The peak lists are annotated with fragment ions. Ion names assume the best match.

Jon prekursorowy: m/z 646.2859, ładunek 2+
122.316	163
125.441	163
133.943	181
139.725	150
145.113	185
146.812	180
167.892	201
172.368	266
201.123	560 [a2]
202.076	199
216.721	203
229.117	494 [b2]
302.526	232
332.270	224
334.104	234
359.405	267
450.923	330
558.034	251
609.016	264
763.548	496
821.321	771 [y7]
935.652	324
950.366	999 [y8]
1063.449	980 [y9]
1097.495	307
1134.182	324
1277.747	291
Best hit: VEIEEDTEGDR 90%
Formula: C51H82N14O25; Calculated mass: 1290.5576 Da; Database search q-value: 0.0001; Order not shown by the fragments: V1-E2, E5-R11

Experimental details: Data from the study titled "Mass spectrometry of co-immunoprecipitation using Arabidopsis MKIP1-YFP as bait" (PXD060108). The sample was prepared from Arabidopsis thaliana. Co-immunoprecipitation with anti-YFP beads coupled to shotgun proteomics was used to identify proteins bound to the plastid protein MKIP1 in Arabidopsis lines expressing MKIP1-YFP, with untransformed wild-type (Col-0) plants as controls. Three independent experiments with multiple replicate plants were analysed separately. Sample details: strain: Col-0; extract: anti-YFP co-immunoprecipitate. Enzymatic digestion was performed using trypsin. MS instrument: Q Exactive. Charge deconvolution was applied to those fragments whose charge was readable.